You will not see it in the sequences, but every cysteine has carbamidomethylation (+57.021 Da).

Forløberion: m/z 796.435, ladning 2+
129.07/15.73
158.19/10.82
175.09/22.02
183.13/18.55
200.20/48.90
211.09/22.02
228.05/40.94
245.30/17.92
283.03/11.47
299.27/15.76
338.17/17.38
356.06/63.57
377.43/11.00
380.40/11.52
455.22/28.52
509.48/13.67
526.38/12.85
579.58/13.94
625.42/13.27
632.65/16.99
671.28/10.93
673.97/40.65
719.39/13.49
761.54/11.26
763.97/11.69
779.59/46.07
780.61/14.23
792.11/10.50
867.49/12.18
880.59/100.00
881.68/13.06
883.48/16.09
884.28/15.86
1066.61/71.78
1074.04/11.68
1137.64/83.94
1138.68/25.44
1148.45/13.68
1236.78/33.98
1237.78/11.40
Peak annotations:
m/z 175.09: y(1)+
m/z 632.65: y(6)+
m/z 779.59: y(7)+
m/z 880.59: y(8)+
m/z 1066.61: y(9)+
m/z 1137.64: y(10)+
m/z 1236.78: y(11)+
m/z 228.05: b(2)+
m/z 356.06: b(3)+
m/z 455.22: b(4)+
m/z 526.38: b(5)+
m/z 1148.45: b(10)+
m/z 158.19: y(1)-NH3+
m/z 761.54: y(7)-H2O+
m/z 673.97: y(12)-H2O++
m/z 211.09: b(2)-NH3+
m/z 338.17: b(3)-H2O+
m/z 509.48: b(5)-NH3+
m/z 200.20: a(2)+
m/z 780.61: y(7)+ isotope
m/z 881.68: y(8)+ isotope
m/z 1138.68: y(10)+ isotope
m/z 1237.78: y(11)+ isotope
Peptide matches:
- NLQVAWTFSTGVLR (99%)
PTMs: none; Theoretical neutral mass: 1590.8518 Da; Share of listed intensity explained: 77%; Backbone bonds with an ion: 9 of 13; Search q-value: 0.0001; Stretches of unproven order: N1-L2, S9-T10, G11-L13

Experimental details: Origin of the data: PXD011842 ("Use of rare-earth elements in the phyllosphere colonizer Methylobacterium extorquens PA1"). The sample analysed here came from Methylorubrum extorquens PA1. The sample: strain: PA1; material: bacterial cells. enzyme=trypsin. Setup: Orbitrap Fusion, HCD. Low-resolution MS/MS; allow 0.5 m/z on fragment masses.